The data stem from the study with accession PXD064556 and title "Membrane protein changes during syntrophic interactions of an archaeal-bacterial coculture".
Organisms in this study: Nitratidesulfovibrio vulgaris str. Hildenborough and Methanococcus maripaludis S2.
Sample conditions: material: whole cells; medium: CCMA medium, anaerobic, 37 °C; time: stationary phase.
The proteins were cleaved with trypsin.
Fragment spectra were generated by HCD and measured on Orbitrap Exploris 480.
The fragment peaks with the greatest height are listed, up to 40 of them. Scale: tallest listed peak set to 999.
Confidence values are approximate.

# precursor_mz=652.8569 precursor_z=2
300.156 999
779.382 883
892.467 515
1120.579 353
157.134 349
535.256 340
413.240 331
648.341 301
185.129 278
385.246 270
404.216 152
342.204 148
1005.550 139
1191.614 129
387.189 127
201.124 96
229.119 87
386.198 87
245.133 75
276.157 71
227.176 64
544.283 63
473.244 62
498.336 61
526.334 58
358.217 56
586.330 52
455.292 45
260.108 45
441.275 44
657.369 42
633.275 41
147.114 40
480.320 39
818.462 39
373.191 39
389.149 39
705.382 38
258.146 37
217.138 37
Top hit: LADLIMLMQEK (very strong, 99%)
PTMs: none | Monoisotopic mass: 1303.6880 Da | Error: +8.6 ppm | Explained intensity: 91% | Bond coverage: 10 of 10 | Order not fixed by the main ion series: none
Ions assigned: 300.156 [b3], 779.382 [y6], 892.467 [y7], 1120.579 [y9], 157.134 [a2], 535.256 [y4], 413.240 [b4], 648.341 [y5], 185.129 [b2], 385.246 [a4], 404.216 [y3], 342.204 [internal DLI], 1005.550 [y8], 1191.614 [y10], 387.189 [y3-NH3], 201.124 [internal DL-CO], 229.119 [internal DL], 245.133 [internal IM], 276.157 [y2], 227.176 [internal LI], 473.244 [internal DLIM], 358.217 [internal LIM], 260.108 [internal MQ], 657.369 [b6], 147.114 [y1], 373.191 [internal LMQ], 389.149 [internal MQE], 258.146 [y2-H2O], 217.138 [internal IM-CO]